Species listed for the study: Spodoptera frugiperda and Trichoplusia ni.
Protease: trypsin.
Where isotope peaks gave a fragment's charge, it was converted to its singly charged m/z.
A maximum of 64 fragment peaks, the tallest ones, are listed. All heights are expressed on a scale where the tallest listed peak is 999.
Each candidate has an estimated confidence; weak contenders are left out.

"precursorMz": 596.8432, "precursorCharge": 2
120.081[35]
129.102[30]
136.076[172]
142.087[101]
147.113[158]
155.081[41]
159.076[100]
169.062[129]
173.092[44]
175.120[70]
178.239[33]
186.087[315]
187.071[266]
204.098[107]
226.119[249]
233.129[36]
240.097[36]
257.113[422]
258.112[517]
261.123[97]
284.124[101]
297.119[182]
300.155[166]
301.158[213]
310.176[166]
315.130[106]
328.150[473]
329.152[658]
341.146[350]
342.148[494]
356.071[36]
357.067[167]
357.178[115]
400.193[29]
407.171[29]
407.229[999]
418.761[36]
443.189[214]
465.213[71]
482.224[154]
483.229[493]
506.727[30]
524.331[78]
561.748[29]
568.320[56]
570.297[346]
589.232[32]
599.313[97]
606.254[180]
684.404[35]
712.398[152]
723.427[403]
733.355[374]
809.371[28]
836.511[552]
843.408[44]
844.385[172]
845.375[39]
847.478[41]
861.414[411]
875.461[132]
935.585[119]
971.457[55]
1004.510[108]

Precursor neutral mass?
Multiplying (m/z − 1.00728) by 2 gives a neutral mass of 1191.672 Da.

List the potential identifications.
  ADAVLQAHVLR 99%

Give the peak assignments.
159.076 a2 | 169.062 b2-H2O | 175.120 y1 | 187.071 b2 | 240.097 b3-H2O | 258.112 b3 | 357.178 b4 | 418.761 y7^2+ | 524.331 y4 | 723.427 y6 | 836.511 y7 | 935.585 y8

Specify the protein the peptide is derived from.
Telomerase-binding protein EST1A isoform X1 (LOC113506987, A0A7E5WZL5, Trichoplusia ni), residues 834 to 844.

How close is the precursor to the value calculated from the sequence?
Error in ppm: -0.5 (calculated m/z 596.8435).

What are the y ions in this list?
y1, y4, y6, y7 and y8.

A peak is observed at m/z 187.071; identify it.
m/z 187.071 is identified as b2, representing the first 2 residues (AD), charge 1+.